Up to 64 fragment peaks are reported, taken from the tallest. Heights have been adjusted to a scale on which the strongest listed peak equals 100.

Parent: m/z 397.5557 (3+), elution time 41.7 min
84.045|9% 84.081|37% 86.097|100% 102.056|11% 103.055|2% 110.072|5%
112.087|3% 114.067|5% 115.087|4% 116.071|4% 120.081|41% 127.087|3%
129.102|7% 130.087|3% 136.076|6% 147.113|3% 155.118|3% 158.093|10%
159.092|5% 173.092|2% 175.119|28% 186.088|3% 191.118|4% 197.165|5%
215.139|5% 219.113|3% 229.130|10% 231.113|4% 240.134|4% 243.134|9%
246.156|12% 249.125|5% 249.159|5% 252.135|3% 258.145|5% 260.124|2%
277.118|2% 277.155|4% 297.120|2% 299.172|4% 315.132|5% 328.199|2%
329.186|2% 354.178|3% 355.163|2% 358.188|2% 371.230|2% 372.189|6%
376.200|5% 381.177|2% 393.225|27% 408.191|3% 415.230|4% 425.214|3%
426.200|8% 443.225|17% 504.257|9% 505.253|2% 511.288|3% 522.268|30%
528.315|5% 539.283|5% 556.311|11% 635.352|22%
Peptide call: KENALLEFAR (prob. 99%)
Monoisotopic mass: 1189.6455 Da
Precursor error: -0.2 ppm
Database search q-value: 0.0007
Measured neutral mass: 1189.645 Da
Order not shown by the fragments: K1-E2
Fragment assignments:
84.045|9% [Imm-E-H2O] 84.081|37% [Imm-K-NH3] 86.097|100% [Imm-L/I] 102.056|11% [Imm-E] 103.055|2% [?] 110.072|5% [?]
112.087|3% [Imm-R-NH3] 114.067|5% [?] 115.087|4% [?] 116.071|4% [?] 120.081|41% [Imm-F] 127.087|3% [?]
129.102|7% [?] 130.087|3% [?] 136.076|6% [?] 147.113|3% [?] 155.118|3% [?] 158.093|10% [y1-NH3+]
159.092|5% [?] 173.092|2% [?] 175.119|28% [y1+] 186.088|3% [internal-NA] 191.118|4% [internal-FA-CO] 197.165|5% [?]
215.139|5% [internal-LE-CO] 219.113|3% [internal-FA] 229.130|10% [y2-NH3+] 231.113|4% [?] 240.134|4% [b2-H2O+] 243.134|9% [internal-LE]
246.156|12% [y2+] 249.125|5% [internal-EF-CO] 249.159|5% [?] 252.135|3% [?] 258.145|5% [b2+] 260.124|2% [?]
277.118|2% [internal-EF] 277.155|4% [?] 297.120|2% [internal-ENA-H2O] 299.172|4% [internal-NAL] 315.132|5% [internal-ENA] 328.199|2% [?]
329.186|2% [?] 354.178|3% [b3-H2O+] 355.163|2% [b3-NH3+] 358.188|2% [?] 371.230|2% [?] 372.189|6% [b3+]
376.200|5% [y3-NH3+] 381.177|2% [?] 393.225|27% [y3+] 408.191|3% [?] 415.230|4% [a4+] 425.214|3% [b4-H2O+]
426.200|8% [b4-NH3+] 443.225|17% [b4+] 504.257|9% [y4-H2O+] 505.253|2% [?] 511.288|3% [?] 522.268|30% [y4+]
528.315|5% [a5+] 539.283|5% [b5-NH3+] 556.311|11% [b5+] 635.352|22% [y5+]

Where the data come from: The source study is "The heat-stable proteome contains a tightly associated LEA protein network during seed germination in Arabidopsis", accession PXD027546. Species sampled: Arabidopsis thaliana. The sample: strain: Col-0; genotype: wild type; extract: heat-stable protein fraction. Protease for the digest: trypsin. Setup: Q Exactive HF, HCD.